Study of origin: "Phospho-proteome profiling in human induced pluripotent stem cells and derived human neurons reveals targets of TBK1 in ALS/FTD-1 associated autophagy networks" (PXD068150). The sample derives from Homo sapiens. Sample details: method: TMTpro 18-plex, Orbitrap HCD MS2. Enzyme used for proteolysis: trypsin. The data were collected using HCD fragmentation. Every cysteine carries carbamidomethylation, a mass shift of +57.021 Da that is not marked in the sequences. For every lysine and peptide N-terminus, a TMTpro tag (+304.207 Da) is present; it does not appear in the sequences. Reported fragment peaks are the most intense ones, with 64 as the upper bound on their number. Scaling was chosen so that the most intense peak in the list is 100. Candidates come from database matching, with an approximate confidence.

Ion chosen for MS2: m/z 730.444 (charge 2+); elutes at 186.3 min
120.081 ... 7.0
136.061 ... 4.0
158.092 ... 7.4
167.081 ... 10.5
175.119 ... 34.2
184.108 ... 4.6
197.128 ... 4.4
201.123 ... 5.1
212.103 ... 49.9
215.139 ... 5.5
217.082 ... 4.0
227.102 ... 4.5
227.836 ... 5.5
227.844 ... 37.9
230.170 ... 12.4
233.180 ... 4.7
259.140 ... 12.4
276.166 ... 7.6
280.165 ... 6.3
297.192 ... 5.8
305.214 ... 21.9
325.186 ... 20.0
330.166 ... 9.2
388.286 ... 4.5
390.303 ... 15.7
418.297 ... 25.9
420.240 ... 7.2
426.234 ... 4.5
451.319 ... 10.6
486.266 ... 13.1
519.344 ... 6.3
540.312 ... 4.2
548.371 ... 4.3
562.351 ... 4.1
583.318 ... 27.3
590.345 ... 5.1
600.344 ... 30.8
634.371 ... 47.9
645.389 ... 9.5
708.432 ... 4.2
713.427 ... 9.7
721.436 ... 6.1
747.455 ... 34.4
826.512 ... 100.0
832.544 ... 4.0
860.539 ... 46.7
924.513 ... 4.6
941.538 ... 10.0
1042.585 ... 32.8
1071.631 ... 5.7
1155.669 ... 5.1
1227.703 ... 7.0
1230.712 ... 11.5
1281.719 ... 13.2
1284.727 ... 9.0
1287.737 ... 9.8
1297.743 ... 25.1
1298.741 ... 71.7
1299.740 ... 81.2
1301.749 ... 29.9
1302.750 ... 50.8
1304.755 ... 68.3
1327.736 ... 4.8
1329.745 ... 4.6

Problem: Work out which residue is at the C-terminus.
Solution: It is arginine (R).

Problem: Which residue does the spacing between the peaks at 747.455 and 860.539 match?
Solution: They sit 113.084 apart, and that matches leucine or isoleucine (L/I) (residue mass 113.084).

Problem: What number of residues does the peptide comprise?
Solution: 10 residues.

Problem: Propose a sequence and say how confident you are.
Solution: ITDLLPNITR 0.99

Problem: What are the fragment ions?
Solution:
175.119: y1
276.166: y2
600.344: y5
713.427: y6
826.512: y7
941.538: y8
1042.585: y9
418.297: b1
519.344: b2
634.371: b3
747.455: b4
860.539: b5
1071.631: b7
158.092: y1-NH3
259.140: y2-NH3
486.266: y4-NH3
583.318: y5-NH3
924.513: y8-NH3
390.303: a1
832.544: a5
721.436: precursor-H2O++
184.108: PN-CO internal
197.128: IT-H2O internal
212.103: PN internal
215.139: IT internal
217.082: TD internal
325.186: LPN internal
330.166: TDL internal
426.234: PNIT internal
305.214: intact tag

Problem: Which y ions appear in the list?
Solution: y1, y2, y5, y6, y7, y8 and y9.